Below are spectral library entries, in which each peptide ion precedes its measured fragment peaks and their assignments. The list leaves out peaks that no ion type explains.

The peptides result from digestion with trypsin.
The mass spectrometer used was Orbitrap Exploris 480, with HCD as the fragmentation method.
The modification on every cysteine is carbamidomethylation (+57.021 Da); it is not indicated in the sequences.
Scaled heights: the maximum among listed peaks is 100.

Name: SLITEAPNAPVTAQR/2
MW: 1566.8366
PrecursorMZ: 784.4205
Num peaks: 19
102.055 6 imm. E
173.128 8 a2+
175.119 9 y1+
201.123 19 b2+
215.138 5 internal IT
231.097 6 internal TE
302.134 8 internal TEA
314.207 7 b3+
397.247 5 b4-H2O+
477.261 8 y9++
526.286 8 b5-H2O+
597.327 6 b6-H2O+
615.339 5 b6+
671.384 17 y6+
742.423 5 y7+
856.456 5 y8+
953.516 100 y9+
1024.553 30 y10+
1153.596 13 y11+
Probability correct: 99%

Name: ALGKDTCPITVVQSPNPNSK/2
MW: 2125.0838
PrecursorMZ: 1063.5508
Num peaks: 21
129.102 34 y1-H2O+
186.123 44 internal GK
445.240 52 y4+
485.271 30 b5+
586.318 22 b6+
656.336 53 y6+
743.368 47 y7+
746.350 65 b7+
854.399 14 y8-NH3+
871.425 28 y8+
956.486 28 b9+
970.495 61 y9+
1069.563 26 y10+
1156.601 28 b11+
1170.612 44 y11+
1255.675 19 b12+
1380.750 100 y13+
1383.723 20 b13+
1470.759 15 b14+
1540.781 21 y14+
1641.835 17 y15+
Probability correct: 99%